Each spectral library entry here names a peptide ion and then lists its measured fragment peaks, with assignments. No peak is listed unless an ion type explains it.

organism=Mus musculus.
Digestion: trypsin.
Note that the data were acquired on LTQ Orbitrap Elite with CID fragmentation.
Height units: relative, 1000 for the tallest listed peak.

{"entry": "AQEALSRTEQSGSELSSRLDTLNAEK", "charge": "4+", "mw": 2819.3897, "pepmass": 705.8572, "mz_array": [329.146, 400.183, 493.751, 513.266, 557.779, 573.811, 574.312, 592.293, 600.302, 601.298, 617.326, 620.805, 629.808, 630.305, 673.323, 673.870, 675.366, 737.845, 738.387, 741.042, 741.376, 770.052, 781.905, 782.408, 790.398, 794.390, 807.746, 810.419, 825.422, 831.427, 853.932, 874.444, 909.456, 917.964, 986.497, 1033.018], "intensity_array": [67, 40, 67, 67, 57, 35, 37, 24, 25, 78, 61, 28, 32, 36, 35, 78, 46, 28, 62, 48, 88, 205, 66, 89, 30, 31, 171, 129, 50, 261, 162, 1000, 33, 119, 35, 37], "ion": ["b3", "b4", "b9(2+)", "b5", "b10(2+)", "y10(2+)", "y10(2+)+i", "b11-H2O(2+)", "b6", "b11(2+)", "y11(2+)", "b12-H2O(2+)", "b12(2+)", "b12(2+)+i", "b13(2+)", "y12(2+)", "y6", "b14(2+)", "y13(2+)", "y20(3+)", "y20(3+)+i", "y21(3+)", "y14(2+)", "y14(2+)+i", "y7", "b15(2+)", "y22(3+)", "y15(2+)", "b23(3+)", "y23(3+)", "y16(2+)", "y24(3+)", "y17-NH3(2+)", "y17(2+)", "b9", "y19(2+)"]}
Confidence: high

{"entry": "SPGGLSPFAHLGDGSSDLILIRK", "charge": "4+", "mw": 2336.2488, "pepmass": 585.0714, "mz_array": [185.092, 224.103, 242.112, 299.136, 315.167, 378.280, 384.224, 394.211, 412.220, 416.300, 476.239, 508.621, 529.384, 532.778, 533.282, 551.338, 563.313, 563.563, 563.814, 580.565, 608.847, 613.676, 637.360, 642.688, 680.384, 693.904, 699.390, 718.398, 731.059, 762.430, 762.931, 782.860, 791.860, 814.407, 839.400, 848.404, 904.936, 920.011, 920.505, 963.521], "intensity_array": [47, 45, 28, 27, 26, 96, 31, 58, 122, 82, 142, 86, 200, 80, 81, 61, 584, 607, 645, 43, 24, 237, 347, 422, 152, 161, 230, 1000, 39, 31, 37, 29, 150, 31, 34, 88, 34, 67, 89, 22], "ion": ["b2", "b3-H2O", "b3", "b4", "GGLS internal", "y6(2+)", "a5", "b5-H2O", "b5", "y3", "b10(2+)", "y14(3+)", "y4", "b11(2+)", "b11(2+)+i", "y10(2+)", "y22(4+)", "y22(4+)+i", "y22(4+)+2i", "prec-H2O(4+)", "y11(2+)", "y17(3+)", "y12(2+)", "y18(3+)", "y19(3+)", "y13(2+)", "y20(3+)", "y21(3+)", "b22(3+)", "y14(2+)", "y14(2+)+i", "b17-H2O(2+)", "b17(2+)", "b9", "b18-H2O(2+)", "b18(2+)", "b19(2+)", "y17(2+)", "y17(2+)+i", "y18(2+)"]}
Confidence: high